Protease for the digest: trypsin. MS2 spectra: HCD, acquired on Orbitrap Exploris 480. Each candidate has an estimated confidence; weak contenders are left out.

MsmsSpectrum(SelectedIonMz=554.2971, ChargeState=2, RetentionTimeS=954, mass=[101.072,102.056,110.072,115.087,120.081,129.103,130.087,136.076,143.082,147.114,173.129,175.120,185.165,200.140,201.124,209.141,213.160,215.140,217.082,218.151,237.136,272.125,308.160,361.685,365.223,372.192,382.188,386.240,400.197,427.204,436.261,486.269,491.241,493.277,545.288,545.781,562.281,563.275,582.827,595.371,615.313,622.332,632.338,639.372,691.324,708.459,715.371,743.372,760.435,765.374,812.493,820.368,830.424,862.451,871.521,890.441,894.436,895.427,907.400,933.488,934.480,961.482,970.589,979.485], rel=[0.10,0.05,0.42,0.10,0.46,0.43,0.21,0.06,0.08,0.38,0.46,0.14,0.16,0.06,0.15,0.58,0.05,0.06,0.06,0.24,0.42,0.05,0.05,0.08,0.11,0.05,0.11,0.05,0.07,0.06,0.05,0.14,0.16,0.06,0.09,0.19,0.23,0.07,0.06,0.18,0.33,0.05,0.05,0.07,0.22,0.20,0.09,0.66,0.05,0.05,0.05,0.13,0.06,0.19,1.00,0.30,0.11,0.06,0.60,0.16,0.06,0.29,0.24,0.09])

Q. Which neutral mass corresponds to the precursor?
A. Taking the proton mass 1.00728 off the m/z and then multiplying by 2 gives 1106.580 Da.

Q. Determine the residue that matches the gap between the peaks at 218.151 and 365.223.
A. Observed 147.072, residue mass 147.068, matched to phenylalanine (F).

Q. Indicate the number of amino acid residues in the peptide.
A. Residues: 9.

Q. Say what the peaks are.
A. y1 (147.114), y2 (218.151), y3 (365.223), y4 (493.277), b4 (486.269), b5 (615.313), b5^2 (308.160), b6 (743.372), b6^2 (372.192), b7 (890.441), b8 (961.482), y1-H2O (129.103), y1-NH3 (130.087), y2-H2O (200.140), y2-NH3 (201.124), a7 (862.451), a8 (933.488), prec-H2O^2 (545.288), prec-NH3^2 (545.781), imm. Q (101.072), imm. E (102.056), imm. F (120.081)

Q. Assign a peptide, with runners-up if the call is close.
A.
1) RESIEQFAK [firm, 99%]
Probable co-eluting peptide: HVYIHALVR (2+), giving y1 (175.120), b2 (237.136), b3 (400.197), y5 (595.371), y6 (708.459), y7 (871.521), y8 (970.589)